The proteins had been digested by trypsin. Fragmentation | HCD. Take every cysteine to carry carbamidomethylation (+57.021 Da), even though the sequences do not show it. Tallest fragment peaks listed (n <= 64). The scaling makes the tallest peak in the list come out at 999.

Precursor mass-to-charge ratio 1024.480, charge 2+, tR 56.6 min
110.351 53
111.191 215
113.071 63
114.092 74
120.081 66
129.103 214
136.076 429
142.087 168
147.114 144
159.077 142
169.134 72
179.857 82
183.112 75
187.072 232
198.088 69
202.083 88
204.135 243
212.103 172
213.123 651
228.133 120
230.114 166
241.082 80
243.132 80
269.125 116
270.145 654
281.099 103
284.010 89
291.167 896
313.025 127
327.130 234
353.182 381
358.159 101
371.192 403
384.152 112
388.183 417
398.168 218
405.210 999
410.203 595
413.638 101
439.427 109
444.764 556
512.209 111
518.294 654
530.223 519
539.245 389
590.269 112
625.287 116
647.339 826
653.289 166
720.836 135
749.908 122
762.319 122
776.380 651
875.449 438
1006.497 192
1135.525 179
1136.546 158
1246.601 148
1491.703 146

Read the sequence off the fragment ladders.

In neutral form, the 2+ precursor at m/z 1024.480 has a mass of 2046.945 Da.

y ions read from the C-terminal end; the starting point is water plus a proton (19.018):
y1 147.114: +128.096 = K
y2 204.135: +57.021 = G
y3 291.167: +87.032 = S
y4 405.210: +114.043 = N
y5 518.294: +113.084 = L/I
y6 647.339: +129.045 = E
y7 776.380: +129.041 = E
y8 875.449: +99.069 = V
y9 1006.497: +131.048 = M
y10 1135.525: +129.028 = E
y? 1491.703: +356.178 = a gap (residues unknown)
MH+ exceeds the last y ion by 556.25, corresponding to a gap (residues unknown)

b ions: N-terminus first, starting mass one proton (1.007):
b1 142.087: +141.080 = V with the terminal +42.01
b2 213.123: +71.036 = A
b3 270.145: +57.022 = G
b4 371.192: +101.047 = T

Across the two ladders, b 371.192 to the complement of y 1491.703: 186.07 = a gap, perhaps W, or A + D, or E + G

These singly charged ions give only part of the sequence: (ac)-VAGT{186.07}{356.178}EMVEELNSGK. L is written for L/I.

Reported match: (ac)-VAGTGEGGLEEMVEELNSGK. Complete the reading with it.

186.07: GE, 186.064 by calculation
356.178: GGLE, 356.170 by calculation
The peptide's calculated mass is 2046.942 Da.

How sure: 0.99
Peaks accounted for: y4 (405.210), y3 (291.167), y6 (647.339), b3 (270.145), y5 (518.294), b2 (213.123), y7 (776.380), b5-H2O (410.203), y8 (875.449), y4-NH3 (388.183), b4 (371.192), b6-H2O (539.245), b4-H2O (353.182), y2 (204.135), int(GE) (187.072), y1-H2O (129.103), y9 (1006.497), y10 (1135.525), int(AGT-H2O) (212.103), b1 (142.087), int(AGT) (230.114), b8-H2O (653.289), y14 (1491.703), y1 (147.114), int(GT) (159.077), int(LN) (228.133), int(VEE) (358.159), int(NS) (202.083), int(LE) (243.132), a1 (114.092)